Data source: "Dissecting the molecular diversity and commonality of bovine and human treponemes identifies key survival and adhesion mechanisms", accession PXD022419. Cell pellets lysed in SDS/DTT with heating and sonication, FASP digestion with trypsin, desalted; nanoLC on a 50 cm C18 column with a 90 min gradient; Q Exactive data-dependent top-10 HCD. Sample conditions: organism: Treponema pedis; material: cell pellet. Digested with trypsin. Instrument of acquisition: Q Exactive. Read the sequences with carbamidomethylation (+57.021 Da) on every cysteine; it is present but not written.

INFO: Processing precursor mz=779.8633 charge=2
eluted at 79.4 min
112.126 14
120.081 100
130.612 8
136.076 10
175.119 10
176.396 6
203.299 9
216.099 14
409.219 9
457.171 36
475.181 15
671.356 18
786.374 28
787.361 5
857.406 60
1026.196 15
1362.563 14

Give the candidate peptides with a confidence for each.
[-17.0265]-QDFTNLADYVSFR
Confidence: 0.99

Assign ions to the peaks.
{"F immonium": 120.08, "y7": 857.41, "b4-H2O": 457.17, "y6": 786.37, "y5": 671.36, "b4": 475.18, "internal TN": 216.10, "y1": 175.12, "Y immonium": 136.08, "y3": 409.22}